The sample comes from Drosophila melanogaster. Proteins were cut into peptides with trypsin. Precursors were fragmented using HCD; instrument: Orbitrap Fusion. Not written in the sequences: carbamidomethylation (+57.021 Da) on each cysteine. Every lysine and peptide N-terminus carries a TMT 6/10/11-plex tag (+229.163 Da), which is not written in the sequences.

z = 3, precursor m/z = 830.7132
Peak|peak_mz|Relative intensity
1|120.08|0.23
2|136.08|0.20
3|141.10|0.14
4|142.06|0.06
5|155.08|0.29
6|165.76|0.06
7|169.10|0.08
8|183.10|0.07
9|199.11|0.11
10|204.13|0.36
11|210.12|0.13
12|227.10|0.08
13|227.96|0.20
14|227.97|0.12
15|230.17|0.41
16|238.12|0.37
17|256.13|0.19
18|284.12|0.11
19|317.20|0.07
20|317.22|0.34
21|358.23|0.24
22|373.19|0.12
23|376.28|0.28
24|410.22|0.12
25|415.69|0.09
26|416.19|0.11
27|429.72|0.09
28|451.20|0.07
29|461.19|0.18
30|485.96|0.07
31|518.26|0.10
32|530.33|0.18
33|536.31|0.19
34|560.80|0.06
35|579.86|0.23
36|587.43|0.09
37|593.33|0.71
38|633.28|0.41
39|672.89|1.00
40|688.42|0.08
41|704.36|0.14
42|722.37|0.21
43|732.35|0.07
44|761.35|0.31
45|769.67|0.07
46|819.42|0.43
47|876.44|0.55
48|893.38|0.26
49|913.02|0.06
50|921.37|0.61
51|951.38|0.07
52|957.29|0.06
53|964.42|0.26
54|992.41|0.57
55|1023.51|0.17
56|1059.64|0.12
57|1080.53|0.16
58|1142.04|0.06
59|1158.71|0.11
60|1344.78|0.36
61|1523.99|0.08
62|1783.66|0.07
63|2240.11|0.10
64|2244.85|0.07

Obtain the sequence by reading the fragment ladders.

Taking the precursor at m/z 830.7132 with its charge of 3+, we get a neutral mass of 2489.118 Da.

Starting from water plus a proton (19.018), the y series reads from the C-terminus:
y1 376.28: +357.26 = K(+229.16)
y2 536.31: +160.03 = C(+57.02)
y3 593.33: +57.02 = G
y4 722.37: +129.04 = E
y5 819.42: +97.05 = P
y6 876.44: +57.02 = G
y7 1023.51: +147.07 = F
y8 1080.53: +57.02 = G
Step from the final y ion to the whole peptide (MH+): 1409.60 = an unread stretch

b ions read from the N-terminal end; the starting point is a proton (1.007):
b1 358.23: +357.22 = Q with the terminal +229.16
b2 518.26: +160.03 = C(+57.02)
b3 633.28: +115.02 = D
b4 761.35: +128.07 = Q
b5 921.37: +160.02 = C(+57.02)
b6 992.41: +71.04 = A

b 992.41 plus y 1080.53 differs from the neutral mass plus two protons by 418.19 = an unread stretch

Together the steps give QCDQCA[gap 418.19]GFGPEGCK, with each open stretch written as its mass.

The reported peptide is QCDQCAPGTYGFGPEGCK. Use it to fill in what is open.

418.19 Da is PGTY, whose residues add up to 418.185.
Calculated mass 2489.118 Da; observed 2489.118 Da.

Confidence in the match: 99%
Explained peaks: 120.08 (imm(F)), 136.08 (imm(Y)), 141.10 (AP-CO internal), 155.08 (PG internal), 169.10 (AP internal), 199.11 (PE-CO internal), 227.10 (PE internal), 230.17 (intact tag), 238.12 (PGT-H2O internal), 256.13 (PGT internal), 284.12 (GPE internal), 358.23 (b(1)), 376.28 (y(1)), 410.22 (y(5)++), 429.72 (y(6)-H2O++), 518.26 (b(2)), 536.31 (y(2)), 593.33 (y(3)), 633.28 (b(3)), 704.36 (y(4)-H2O), 722.37 (y(4)), 761.35 (b(4)), 819.42 (y(5)), 876.44 (y(6)), 893.38 (a(5)), 921.37 (b(5)), 964.42 (a(6)), 992.41 (b(6)), 1023.51 (y(7)), 1080.53 (y(8))